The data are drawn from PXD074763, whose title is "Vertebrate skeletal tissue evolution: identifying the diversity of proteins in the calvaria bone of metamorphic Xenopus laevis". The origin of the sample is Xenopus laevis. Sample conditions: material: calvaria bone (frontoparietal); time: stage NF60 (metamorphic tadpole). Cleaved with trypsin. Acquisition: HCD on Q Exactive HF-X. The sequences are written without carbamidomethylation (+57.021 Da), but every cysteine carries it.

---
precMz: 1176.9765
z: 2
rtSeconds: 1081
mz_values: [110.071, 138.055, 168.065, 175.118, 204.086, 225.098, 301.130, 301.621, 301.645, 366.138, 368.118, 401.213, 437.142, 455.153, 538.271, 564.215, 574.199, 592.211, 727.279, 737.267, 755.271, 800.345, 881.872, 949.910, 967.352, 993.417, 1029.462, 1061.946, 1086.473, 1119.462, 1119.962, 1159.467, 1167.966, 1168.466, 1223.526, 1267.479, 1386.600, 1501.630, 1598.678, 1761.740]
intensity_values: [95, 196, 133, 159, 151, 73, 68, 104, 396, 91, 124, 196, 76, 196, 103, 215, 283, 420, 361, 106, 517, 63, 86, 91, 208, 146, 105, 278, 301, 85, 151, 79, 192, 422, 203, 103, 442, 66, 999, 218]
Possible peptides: {"DDHSHYPDYHGPYACHPER": "confident, 99%"}
Molecular formula: C102H133N31O33S
Precursor mass error: -0.8 ppm
Bond coverage: 14 of 18
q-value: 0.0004
Measured neutral mass: 2351.938 Da
Fragment assignments: 175.118 [y1 +R], 401.213 [y3 +PE], 538.271 [y4 +H], 1029.462 [y8], 1086.473 [y9 +G], 1223.526 [y10 +H], 1386.600 [y11 +Y], 1501.630 [y12 +D], 1598.678 [y13 +P], 1761.740 [y14 +Y], 949.910 [y15^2 +H], 993.417 [y16^2 +S], 1061.946 [y17^2 +H], 1119.462 [y18^2 +D], 368.118 [b3 +DDH], 455.153 [b4 +S], 592.211 [b5 +H], 755.271 [b6 +Y], 967.352 [b8 +PD], 1267.479 [b10 +YH], 437.142 [b4-H2O], 574.199 [b5-H2O], 737.267 [b6-H2O], 564.215 [a5], 727.279 [a6], 1167.966 [parent-H2O^2], 1168.466 [parent-NH3^2], 225.098 [HS internal], 301.130 [HY internal], 110.071 [immonium H], 1119.962 [y18^2 iso1]